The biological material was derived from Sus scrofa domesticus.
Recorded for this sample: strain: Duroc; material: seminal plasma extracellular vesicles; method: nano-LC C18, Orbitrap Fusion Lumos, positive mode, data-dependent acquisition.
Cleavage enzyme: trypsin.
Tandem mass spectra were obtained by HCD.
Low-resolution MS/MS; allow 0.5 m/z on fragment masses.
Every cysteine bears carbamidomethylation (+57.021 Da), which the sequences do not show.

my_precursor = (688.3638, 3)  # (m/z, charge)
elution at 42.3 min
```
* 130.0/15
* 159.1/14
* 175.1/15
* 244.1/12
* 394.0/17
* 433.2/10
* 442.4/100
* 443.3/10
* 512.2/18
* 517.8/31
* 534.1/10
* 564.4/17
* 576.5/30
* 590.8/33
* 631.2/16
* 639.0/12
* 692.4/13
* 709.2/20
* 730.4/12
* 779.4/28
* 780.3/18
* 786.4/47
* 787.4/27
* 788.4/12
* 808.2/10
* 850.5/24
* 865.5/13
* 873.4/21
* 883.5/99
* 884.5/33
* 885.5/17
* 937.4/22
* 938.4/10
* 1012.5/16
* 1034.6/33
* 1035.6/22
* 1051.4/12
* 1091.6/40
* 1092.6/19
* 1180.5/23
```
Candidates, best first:
  GGQPKQYNVGPSASQYLLR [very strong, 99%]
Monoisotopic mass: 2062.0596 Da; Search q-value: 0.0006; Residues whose order the peaks leave open: G1-N8, Y16-L18
Marked peaks: 1091.6 y10; 1034.6 y9; 517.8 y9^2; 779.4 y6; 850.5 y7; 937.4 y8; 1035.6 y9 iso1; 873.4 b8; 1092.6 y10 iso1; 564.4 y4; 1012.5 b10-NH3; 175.1 y1; 692.4 y5; 938.4 y8 iso1